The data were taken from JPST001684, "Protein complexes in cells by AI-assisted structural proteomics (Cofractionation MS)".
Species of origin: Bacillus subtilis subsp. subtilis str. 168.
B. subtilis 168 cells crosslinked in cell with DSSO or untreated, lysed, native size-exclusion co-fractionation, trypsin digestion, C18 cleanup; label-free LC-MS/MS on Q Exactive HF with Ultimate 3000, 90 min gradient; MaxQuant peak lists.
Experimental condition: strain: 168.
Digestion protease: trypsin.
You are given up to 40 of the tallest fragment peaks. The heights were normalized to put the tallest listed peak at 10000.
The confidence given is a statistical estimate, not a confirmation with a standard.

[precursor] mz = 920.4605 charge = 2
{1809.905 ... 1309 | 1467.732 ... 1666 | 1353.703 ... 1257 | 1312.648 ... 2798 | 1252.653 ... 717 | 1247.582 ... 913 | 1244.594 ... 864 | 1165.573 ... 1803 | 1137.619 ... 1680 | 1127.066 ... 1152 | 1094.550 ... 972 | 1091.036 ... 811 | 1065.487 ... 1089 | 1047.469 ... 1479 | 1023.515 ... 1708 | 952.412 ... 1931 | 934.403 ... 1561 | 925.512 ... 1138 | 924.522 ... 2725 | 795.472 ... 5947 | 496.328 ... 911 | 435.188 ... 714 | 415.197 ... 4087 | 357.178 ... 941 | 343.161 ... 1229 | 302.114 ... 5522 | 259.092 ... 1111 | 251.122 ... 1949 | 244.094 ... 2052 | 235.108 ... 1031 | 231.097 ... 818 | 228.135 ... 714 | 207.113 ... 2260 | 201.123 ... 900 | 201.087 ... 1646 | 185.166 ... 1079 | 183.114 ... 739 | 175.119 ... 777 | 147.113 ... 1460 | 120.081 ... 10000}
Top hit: DWLIFAADYSQIELR
Conf.: high, 90%
Modified residues: none
Calculated mass: 1838.9203 Da
Precursor mass error: -7.5 ppm
Explained intensity: 38%
Cleavages seen: 7 of 14
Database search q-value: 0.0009
Residues the ladder does not order: D1-W2, D8-L14
Fragment assignments:
* 120.08 = imm. F
* 175.12 = y1
* 302.11 = b2
* 415.20 = b3
* 1023.52 = y8
* 1094.55 = y9
* 1165.57 = y10
* 1312.65 = y11